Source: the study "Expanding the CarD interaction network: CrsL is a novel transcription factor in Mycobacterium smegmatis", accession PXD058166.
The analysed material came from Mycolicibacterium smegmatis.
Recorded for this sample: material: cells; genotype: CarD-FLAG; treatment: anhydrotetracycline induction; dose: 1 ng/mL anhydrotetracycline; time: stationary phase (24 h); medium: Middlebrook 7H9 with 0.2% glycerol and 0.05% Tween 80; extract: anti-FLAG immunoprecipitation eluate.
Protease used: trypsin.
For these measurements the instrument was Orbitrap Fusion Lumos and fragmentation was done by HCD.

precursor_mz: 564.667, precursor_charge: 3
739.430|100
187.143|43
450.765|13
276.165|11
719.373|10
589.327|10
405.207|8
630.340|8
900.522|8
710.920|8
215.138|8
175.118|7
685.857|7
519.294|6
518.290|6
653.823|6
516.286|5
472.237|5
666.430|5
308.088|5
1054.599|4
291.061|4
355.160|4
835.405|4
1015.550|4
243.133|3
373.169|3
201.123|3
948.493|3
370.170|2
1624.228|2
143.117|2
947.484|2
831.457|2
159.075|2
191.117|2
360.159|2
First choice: TIGPLRPGALTVNLNR (confidence 90%)
Mods: none | Elemental formula: C74H130N24O21 | Share of listed intensity explained: 61% | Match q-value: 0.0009 | Observed mass: 1690.979 Da | Order not fixed by the main ion series: T1-I2, P4-R6, P7-G8, A9-V12, N13-N15
Peak identities:
739.430|100 (y14^2)
187.143|43 (a2)
450.765|13 (y8^2)
276.165|11 (?)
719.373|10 (?)
589.327|10 (?)
405.207|8 (?)
630.340|8 (?)
900.522|8 (y8)
710.920|8 (y13^2)
215.138|8 (b2)
175.118|7 (y1)
685.857|7 (?)
519.294|6 (?)
518.290|6 (?)
653.823|6 (?)
516.286|5 (y4)
472.237|5 (?)
666.430|5 (?)
308.088|5 (?)
1054.599|4 (y10)
291.061|4 (?)
355.160|4 (?)
835.405|4 (?)
1015.550|4 (?)
243.133|3 (?)
373.169|3 (?)
201.123|3 (internal TV)
948.493|3 (?)
370.170|2 (?)
1624.228|2 (?)
143.117|2 (?)
947.484|2 (?)
831.457|2 (?)
159.075|2 (?)
191.117|2 (?)
360.159|2 (?)